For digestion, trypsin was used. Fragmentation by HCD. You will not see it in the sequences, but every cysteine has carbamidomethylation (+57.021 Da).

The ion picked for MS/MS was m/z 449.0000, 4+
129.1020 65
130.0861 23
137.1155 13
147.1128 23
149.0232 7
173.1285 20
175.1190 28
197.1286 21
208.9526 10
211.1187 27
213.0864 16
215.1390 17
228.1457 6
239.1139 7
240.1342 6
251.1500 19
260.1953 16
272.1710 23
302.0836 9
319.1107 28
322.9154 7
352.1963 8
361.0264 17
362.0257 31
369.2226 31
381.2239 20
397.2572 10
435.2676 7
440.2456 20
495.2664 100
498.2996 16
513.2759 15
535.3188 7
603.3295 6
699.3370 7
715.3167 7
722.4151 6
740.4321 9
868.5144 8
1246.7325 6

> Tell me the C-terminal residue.
Lysine [K].

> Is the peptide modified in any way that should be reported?
Nope.

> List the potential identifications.
EIRNPDSLKELTHLK
Confidence: 0.90

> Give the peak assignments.
mz,ion
495.2664,b4-H2O
129.1020,y1-H2O
147.1128,y1
130.0861,y1-NH3
381.2239,b3-H2O
215.1390,a2
260.1953,y2
498.2996,y4
513.2759,b4
397.2572,y3
740.4321,y6
352.1963,internal-LTH
868.5144,y7
722.4151,y6-H2O

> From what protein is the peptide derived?
Protein KRI1 homolog (KRI1, Q8N9T8), residues 211 to 225.

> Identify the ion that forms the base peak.
The ion b4-H2O accounts for m/z 495.2664: the first 4 residues (EIRN), charge 1+ after loss of water.

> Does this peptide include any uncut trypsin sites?
2 in total, after R3 and K9.

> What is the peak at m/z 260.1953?
You are looking at y2 at m/z 260.1953, which corresponds to the last 2 residues (LK), charge 1+.